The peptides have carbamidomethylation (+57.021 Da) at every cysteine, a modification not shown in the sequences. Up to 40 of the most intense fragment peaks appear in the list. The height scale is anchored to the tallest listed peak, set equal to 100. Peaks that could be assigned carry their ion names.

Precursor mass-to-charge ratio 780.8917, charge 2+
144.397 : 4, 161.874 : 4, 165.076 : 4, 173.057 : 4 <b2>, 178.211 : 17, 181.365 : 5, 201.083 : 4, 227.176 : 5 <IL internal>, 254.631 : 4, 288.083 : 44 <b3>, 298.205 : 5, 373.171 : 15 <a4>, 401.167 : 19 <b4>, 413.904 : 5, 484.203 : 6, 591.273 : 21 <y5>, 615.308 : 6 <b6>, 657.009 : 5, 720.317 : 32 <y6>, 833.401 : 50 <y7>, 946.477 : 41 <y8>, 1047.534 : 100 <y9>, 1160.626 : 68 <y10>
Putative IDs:
#1 DGDILTLLESEREA	99%
Molecular formula: C65H109N17O27; Calculated mass: 1559.7679 Da; Precursor error: +0.6 ppm; Explained intensity: 87%; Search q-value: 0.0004; Source protein: Small ribosomal subunit protein eS28 (RpS28, Q962Q2); Order not shown by the fragments: D1-G2, S10-A14

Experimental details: The study covers Spodoptera frugiperda and Trichoplusia ni. Conditions of this sample: strain: High Five; material: cells; extract: tryptic peptides, high pH reversed-phase prefractionated; method: MaxQuant Andromeda peak list, HCD FTMS. The sample was digested using trypsin. Peaks come from MaxQuant's processed lists, in which most multiply charged fragments are given as 1+.